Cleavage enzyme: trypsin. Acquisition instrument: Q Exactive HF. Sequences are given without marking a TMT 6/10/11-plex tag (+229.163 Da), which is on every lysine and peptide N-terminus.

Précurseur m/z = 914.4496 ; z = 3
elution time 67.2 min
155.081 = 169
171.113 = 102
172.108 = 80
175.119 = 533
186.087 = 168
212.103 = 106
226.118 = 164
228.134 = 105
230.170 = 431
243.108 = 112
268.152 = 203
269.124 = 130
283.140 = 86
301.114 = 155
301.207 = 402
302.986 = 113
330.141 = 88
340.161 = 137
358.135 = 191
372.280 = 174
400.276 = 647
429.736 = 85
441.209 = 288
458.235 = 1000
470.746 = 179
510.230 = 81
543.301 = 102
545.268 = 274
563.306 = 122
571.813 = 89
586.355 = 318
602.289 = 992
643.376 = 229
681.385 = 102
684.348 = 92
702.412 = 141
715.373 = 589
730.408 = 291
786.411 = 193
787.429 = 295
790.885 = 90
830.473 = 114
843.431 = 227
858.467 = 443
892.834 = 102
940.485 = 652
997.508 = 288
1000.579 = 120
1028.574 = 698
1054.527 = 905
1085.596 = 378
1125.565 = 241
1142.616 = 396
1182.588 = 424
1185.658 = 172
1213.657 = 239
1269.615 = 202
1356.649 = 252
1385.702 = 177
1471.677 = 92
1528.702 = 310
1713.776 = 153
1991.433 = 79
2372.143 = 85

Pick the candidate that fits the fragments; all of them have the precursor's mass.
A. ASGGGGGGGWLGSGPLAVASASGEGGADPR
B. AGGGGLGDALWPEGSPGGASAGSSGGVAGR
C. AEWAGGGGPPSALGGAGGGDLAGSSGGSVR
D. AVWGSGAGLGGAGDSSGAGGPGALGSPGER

AVWGSGAGLGGAGDSSGAGGPGALGSPGER, listed as D.

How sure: 99%
Ion assignments:
m/z 458.235: y4
m/z 602.289: y6
m/z 1054.527: y12
m/z 1028.574: b9
m/z 940.485: y10
m/z 400.276: b2
m/z 715.373: y7
m/z 175.119: y1
m/z 858.467: b7
m/z 230.170: intact tag
m/z 1182.588: y14
m/z 301.207: b1
m/z 1142.616: b11
m/z 1085.596: b10
m/z 586.355: b3
m/z 1528.702: y18
m/z 787.429: b6
m/z 730.408: b5
m/z 997.508: y11
m/z 441.209: y4-NH3
m/z 545.268: y5
m/z 1356.649: y16
m/z 1125.565: y13
m/z 1213.657: b12
m/z 643.376: b4
m/z 843.431: y9
m/z 1269.615: y15
m/z 786.411: y8
m/z 470.746: y10^2
m/z 1385.702: b14
m/z 372.280: a2
m/z 1185.658: a12
m/z 155.081: internal-GP
m/z 186.087: internal-GAG
m/z 226.118: internal-PGA
m/z 301.114: internal-GAGD
m/z 1713.776: y21
m/z 702.412: a5
m/z 269.124: internal-GGPG
m/z 1000.579: a9
m/z 830.473: a7
m/z 243.108: internal-GGAG
m/z 212.103: internal-GGP
m/z 228.134: internal-GLG
m/z 171.113: internal-GL
m/z 1471.677: y17
m/z 283.140: internal-AGGP